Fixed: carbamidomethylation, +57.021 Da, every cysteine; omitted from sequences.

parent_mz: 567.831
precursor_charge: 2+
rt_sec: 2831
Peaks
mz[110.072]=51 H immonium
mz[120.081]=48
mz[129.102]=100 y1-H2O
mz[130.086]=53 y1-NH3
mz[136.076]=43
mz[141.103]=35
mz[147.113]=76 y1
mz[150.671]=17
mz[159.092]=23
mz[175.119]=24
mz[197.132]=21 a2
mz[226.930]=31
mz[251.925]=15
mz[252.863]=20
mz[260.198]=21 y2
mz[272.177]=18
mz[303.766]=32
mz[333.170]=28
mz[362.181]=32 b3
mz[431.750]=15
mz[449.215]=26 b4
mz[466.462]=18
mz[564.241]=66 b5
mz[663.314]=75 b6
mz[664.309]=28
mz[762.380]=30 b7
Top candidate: [Gln->pyro-Glu]-QLHSDVVLIK
Probability correct: 99%
PTMs: cyclisation to pyroglutamate on the N-terminus; Intensity explained: 58%; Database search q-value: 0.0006; Protein: Fatty acid synthase (FASN2, M9PB21); Neutral mass: 1133.647 Da; Order not fixed by the main ion series: Q1-H3

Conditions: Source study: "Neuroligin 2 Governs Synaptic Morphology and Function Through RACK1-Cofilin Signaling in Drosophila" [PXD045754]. The sample was obtained from Drosophila melanogaster. Recorded for this sample: extract: affinity pull-down. Proteins were cut into peptides with trypsin. Run on Q Exactive, fragmented with HCD.